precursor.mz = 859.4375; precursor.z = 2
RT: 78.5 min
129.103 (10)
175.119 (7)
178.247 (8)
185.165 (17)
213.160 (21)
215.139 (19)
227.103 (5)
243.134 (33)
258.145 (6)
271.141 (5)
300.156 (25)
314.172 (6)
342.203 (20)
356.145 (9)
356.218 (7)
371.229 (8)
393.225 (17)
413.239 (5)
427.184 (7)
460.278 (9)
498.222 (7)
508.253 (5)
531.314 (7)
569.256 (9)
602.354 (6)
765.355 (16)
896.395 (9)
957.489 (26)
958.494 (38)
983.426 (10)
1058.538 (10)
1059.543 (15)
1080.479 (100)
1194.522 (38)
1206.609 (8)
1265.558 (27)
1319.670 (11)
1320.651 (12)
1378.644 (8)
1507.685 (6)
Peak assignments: 243.13 b2, 957.49 y9, 300.16 b3, 215.14 a2, 1058.54 y10, 129.10 y1-H2O, 569.26 int. PEEAAA, 460.28 y4, 356.15 int. PEE, 371.23 y3-H2O, 531.31 y5, 427.18 int. PEEA, 498.22 int. PEEAA, 258.15 y2-H2O, 602.35 y6, 314.17 int. ALE, 271.14 int. GVN
Rank 1: LEGVNFTPEEAAALEK
P(correct): 99%
Modifications: none | Chemical formula: C76H120N18O27 | Theoretical neutral mass: 1716.8570 Da | Intensity explained: 33% | Cleavages seen: 7 of 15 | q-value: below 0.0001 | Measured neutral mass: 1716.860 Da
Probably co-isolated: VLELANPSMGAEDFAR, 2+, precursor 860.42. Ions: 175.12 y1, 213.16 b2, 342.20 b3, 393.23 y3, 508.25 y4, 765.36 y7, 896.40 y8, 983.43 y9, 1080.48 y10, 1194.52 y11, 1265.56 y12, 1378.64 y13, 1507.69 y14

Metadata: Species sampled: Moorella thermoacetica ATCC 39073. Experimental condition: strain: ATCC 39073. The digest was prepared with trypsin. Run on Orbitrap Fusion Lumos, fragmented with HCD.